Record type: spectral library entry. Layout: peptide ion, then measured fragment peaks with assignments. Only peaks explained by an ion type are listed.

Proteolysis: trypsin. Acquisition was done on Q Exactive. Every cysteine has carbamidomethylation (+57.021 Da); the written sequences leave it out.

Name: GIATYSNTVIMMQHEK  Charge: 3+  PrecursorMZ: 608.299
mz: 102.0547, int: 30 = Imm-E; mz: 104.0530, int: 37 = Imm-M; mz: 110.0713, int: 377 = Imm-H; mz: 129.1019, int: 126 = y(1)-H2O; mz: 130.0859, int: 53 = y(1)-NH3; mz: 136.0756, int: 619 = Imm-Y; mz: 143.1175, int: 1000 = a(2); mz: 145.0967, int: 50 = internal-AT-CO
mz: 147.1127, int: 62 = y(1); mz: 171.1122, int: 299 = b(2); mz: 173.0918, int: 74 = internal-AT; mz: 173.1275, int: 43 = internal-TV-CO; mz: 201.1228, int: 86 = internal-TV; mz: 202.0822, int: 48 = internal-SN; mz: 223.1071, int: 16 = internal-YS-CO; mz: 237.1220, int: 161 = internal-TY-CO
mz: 242.1489, int: 63 = b(3); mz: 249.0980, int: 21 = internal-HE-H2O; mz: 251.1021, int: 21 = internal-YS; mz: 258.1438, int: 50 = y(2)-H2O; mz: 265.1169, int: 49 = internal-TY; mz: 267.1083, int: 98 = internal-HE; mz: 285.1177, int: 85 = internal-SNT-H2O; mz: 303.1281, int: 31 = internal-SNT
mz: 395.2063, int: 15 = y(3)-H2O; mz: 397.1611, int: 20 = internal-MQH; mz: 402.1859, int: 24 = y(6)²⁺; mz: 413.2131, int: 177 = y(3); mz: 523.2614, int: 35 = y(4)-H2O; mz: 524.2471, int: 19 = y(4)-NH3; mz: 541.2738, int: 27 = y(4); mz: 672.3149, int: 106 = y(5)
mz: 803.3529, int: 225 = y(6); mz: 916.4324, int: 287 = y(7); mz: 1015.4976, int: 33 = y(8); mz: 1317.6146, int: 20 = y(11)
Confidence: confident, 99%

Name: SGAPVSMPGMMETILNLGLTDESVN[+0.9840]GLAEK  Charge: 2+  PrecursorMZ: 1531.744
mz: 258.1456, int: 50 = y(2)-H2O; mz: 266.1499, int: 288 = internal-PVS-H2O; mz: 284.1604, int: 242 = internal-PVS; mz: 286.1229, int: 101 = internal-MPG; mz: 313.1517, int: 44 = b(4); mz: 347.1940, int: 121 = y(3); mz: 384.2245, int: 42 = a(5); mz: 412.2198, int: 106 = b(5)
mz: 415.2020, int: 56 = internal-PVSM; mz: 481.2421, int: 48 = b(6)-H2O; mz: 499.2535, int: 118 = b(6); mz: 517.2992, int: 575 = y(5); mz: 546.2062, int: 314 = internal-PGMME; mz: 602.2983, int: 118 = a(7); mz: 612.2855, int: 45 = b(7)-H2O; mz: 630.2941, int: 92 = b(7)
mz: 632.3256, int: 1000 = y(6); mz: 647.2542, int: 176 = internal-PGMMET; mz: 731.3931, int: 120 = y(7); mz: 818.4285, int: 216 = y(8); mz: 930.4560, int: 64 = y(9)-NH3; mz: 947.4698, int: 293 = y(9); mz: 1062.4958, int: 147 = y(10); mz: 1163.5393, int: 258 = y(11)
mz: 1276.6426, int: 89 = y(12); mz: 1315.6251, int: 59 = y(13)-H2O; mz: 1333.6521, int: 838 = y(13); mz: 1446.7422, int: 524 = y(14); mz: 1543.7559, int: 103 = y(15)-NH3; mz: 1560.7831, int: 516 = y(15); mz: 1673.8689, int: 479 = y(16); mz: 1786.9409, int: 122 = y(17)
mz: 1887.9817, int: 120 = y(18); mz: 2433.2036, int: 582 = y(23)
Confidence: confident, 99%